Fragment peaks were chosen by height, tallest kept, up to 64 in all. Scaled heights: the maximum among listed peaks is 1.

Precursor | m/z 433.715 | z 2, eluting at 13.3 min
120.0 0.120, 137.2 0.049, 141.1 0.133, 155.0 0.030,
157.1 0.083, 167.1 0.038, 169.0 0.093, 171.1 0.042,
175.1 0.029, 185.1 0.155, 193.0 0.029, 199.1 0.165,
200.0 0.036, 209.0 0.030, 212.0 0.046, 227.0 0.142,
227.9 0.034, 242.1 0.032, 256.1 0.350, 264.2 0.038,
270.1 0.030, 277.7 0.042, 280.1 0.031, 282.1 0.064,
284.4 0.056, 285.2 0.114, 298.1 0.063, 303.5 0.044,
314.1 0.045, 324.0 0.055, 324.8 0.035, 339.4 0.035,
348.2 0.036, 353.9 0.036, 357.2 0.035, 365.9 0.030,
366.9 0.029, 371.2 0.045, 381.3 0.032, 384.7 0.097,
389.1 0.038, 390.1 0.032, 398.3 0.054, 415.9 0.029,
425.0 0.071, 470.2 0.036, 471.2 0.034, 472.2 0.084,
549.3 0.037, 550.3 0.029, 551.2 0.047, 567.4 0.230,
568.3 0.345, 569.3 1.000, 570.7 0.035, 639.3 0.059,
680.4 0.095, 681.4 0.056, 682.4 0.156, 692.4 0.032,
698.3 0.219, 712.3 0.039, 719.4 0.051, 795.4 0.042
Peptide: APEPTDAR[+10.0083]
How sure: 99%
Elemental formula: C29[13C]6H57N7[15N]4O14
Monoisotopic mass: 865.4169 Da
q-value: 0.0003
Species: Homo sapiens
Peak labels: 141.1: a2 | 167.1: y1-H2O | 169.0: b2 | 185.1: y1 | 256.1: y2 | 270.1: a3 | 280.1: b3-H2O | 285.2: y5²⁺ | 298.1: b3 | 371.2: y3 | 472.2: y4 | 551.2: y5-H2O | 569.3: y5 | 680.4: y6-H2O | 682.4: b7 | 698.3: y6 | 795.4: y7

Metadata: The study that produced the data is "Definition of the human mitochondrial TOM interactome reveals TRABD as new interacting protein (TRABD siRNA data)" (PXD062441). The sample material stems from Homo sapiens. Sample conditions: strain: HEK293 Flp-In T-REx; material: whole cell lysate; medium: SILAC DMEM high glucose with 10% dialyzed FBS; time: 72 h after siRNA transfection; silac mix: TRABD siRNA versus non-targeting siRNA. For digestion, trypsin was used. The measurements used Orbitrap Ascend as the mass spectrometer and HCD for fragmentation. Fragments were measured at unit resolution, so match them within 0.5 m/z.